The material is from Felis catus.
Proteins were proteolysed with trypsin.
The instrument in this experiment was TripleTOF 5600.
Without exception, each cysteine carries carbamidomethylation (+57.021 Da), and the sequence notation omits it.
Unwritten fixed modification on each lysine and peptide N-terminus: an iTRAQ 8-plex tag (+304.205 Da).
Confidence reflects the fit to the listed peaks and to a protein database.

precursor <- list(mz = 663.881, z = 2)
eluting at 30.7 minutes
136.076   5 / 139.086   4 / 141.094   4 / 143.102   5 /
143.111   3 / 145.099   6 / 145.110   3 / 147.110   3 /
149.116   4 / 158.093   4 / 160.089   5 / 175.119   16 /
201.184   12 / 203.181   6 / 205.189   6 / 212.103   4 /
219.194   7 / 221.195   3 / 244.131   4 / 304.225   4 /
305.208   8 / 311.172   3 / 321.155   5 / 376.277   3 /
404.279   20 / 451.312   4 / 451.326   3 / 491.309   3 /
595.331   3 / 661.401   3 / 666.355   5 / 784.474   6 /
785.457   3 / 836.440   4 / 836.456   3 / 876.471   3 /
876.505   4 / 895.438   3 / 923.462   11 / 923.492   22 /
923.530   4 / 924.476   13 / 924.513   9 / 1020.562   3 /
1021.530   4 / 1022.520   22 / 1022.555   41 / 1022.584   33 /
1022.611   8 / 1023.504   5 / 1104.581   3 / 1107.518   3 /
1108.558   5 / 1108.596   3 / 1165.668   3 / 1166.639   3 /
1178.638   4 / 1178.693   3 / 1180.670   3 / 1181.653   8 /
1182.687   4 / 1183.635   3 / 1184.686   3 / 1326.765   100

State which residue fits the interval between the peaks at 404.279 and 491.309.
A residue mass of 87.032, that of serine (S), matches the observed gap of 87.030.

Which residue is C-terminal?
Residue: arginine (R).

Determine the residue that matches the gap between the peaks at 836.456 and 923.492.
Difference 87.036, in line with serine (S) (residue mass 87.032).

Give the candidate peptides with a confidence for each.
VSGLAGSIYR [99%]

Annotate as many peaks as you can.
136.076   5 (Y immonium) / 139.086   4 (?) / 141.094   4 (?) / 143.102   5 (?) /
143.111   3 (?) / 145.099   6 (?) / 145.110   3 (?) / 147.110   3 (?) /
149.116   4 (?) / 158.093   4 (y1-NH3) / 160.089   5 (?) / 175.119   16 (y1) /
201.184   12 (?) / 203.181   6 (?) / 205.189   6 (?) / 212.103   4 (?) /
219.194   7 (?) / 221.195   3 (?) / 244.131   4 (?) / 304.225   4 (?) /
305.208   8 (?) / 311.172   3 (?) / 321.155   5 (y2-NH3) / 376.277   3 (?) /
404.279   20 (b1) / 451.312   4 (?) / 451.326   3 (?) / 491.309   3 (b2) /
595.331   3 (?) / 661.401   3 (?) / 666.355   5 (y6) / 784.474   6 (?) /
785.457   3 (?) / 836.440   4 (?) / 836.456   3 (y8) / 876.471   3 (?) /
876.505   4 (b7) / 895.438   3 (?) / 923.462   11 (?) / 923.492   22 (y9) /
923.530   4 (?) / 924.476   13 (?) / 924.513   9 (?) / 1020.562   3 (?) /
1021.530   4 (?) / 1022.520   22 (?) / 1022.555   41 (?) / 1022.584   33 (?) /
1022.611   8 (?) / 1023.504   5 (?) / 1104.581   3 (?) / 1107.518   3 (?) /
1108.558   5 (?) / 1108.596   3 (?) / 1165.668   3 (?) / 1166.639   3 (?) /
1178.638   4 (?) / 1178.693   3 (?) / 1180.670   3 (?) / 1181.653   8 (?) /
1182.687   4 (?) / 1183.635   3 (?) / 1184.686   3 (?) / 1326.765   100 (p)